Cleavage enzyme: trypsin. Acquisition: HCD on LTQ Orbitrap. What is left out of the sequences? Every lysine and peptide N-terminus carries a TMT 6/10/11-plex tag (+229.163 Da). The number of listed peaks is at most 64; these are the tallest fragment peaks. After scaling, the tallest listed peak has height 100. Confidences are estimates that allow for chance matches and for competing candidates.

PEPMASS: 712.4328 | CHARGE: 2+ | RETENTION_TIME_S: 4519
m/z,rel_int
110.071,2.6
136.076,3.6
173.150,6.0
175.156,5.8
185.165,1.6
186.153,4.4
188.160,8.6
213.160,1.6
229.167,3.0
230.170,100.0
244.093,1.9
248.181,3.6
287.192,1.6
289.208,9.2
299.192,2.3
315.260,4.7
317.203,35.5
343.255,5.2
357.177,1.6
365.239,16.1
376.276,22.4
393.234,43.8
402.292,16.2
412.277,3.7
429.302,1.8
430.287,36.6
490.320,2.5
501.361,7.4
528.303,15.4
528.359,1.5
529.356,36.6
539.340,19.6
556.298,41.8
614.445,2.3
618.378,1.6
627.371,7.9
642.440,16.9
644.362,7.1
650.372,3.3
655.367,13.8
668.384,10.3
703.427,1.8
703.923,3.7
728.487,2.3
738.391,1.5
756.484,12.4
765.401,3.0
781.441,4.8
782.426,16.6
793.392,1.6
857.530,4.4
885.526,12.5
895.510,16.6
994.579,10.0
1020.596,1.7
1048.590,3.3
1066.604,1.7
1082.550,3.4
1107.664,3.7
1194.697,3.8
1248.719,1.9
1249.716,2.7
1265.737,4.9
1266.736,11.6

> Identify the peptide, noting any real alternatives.
SIVLNEYK
How sure: near certain, 99%

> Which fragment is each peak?
tag ion (230.170), b(2) (430.287), b(3) (529.356), b(1) (317.203), y(1) (376.276), y(2) (539.340), b(4) (642.440), y(5) (895.510), y(4) (782.426), a(2) (402.292), b(6) (885.526), b(5) (756.484), y(3) (668.384), y(6) (994.579), a(1) (289.208), a(3) (501.361), a(6) (857.530), prec-NH3++ (703.923), b(2)-H2O (412.277), y(7) (1107.664), immonium Y (136.076), b(7) (1048.590), y(3)-H2O (650.372), y(4)-NH3 (765.401), a(4) (614.445), a(5) (728.487), internal-NE (244.093), prec-H2O++ (703.427), a(7) (1020.596), internal-LNE (357.177), internal-IV (213.160), internal-IV-CO (185.165)

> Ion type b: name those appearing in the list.
b1, b2, b3, b4, b5, b6 and b7.

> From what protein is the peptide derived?
Polyribonucleotide nucleotidyltransferase 1, mitochondrial (PNPT1, Q8TCS8), residues 350 to 357.

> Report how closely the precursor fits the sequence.
Theoretical m/z 712.4317; mass error +1.6 ppm.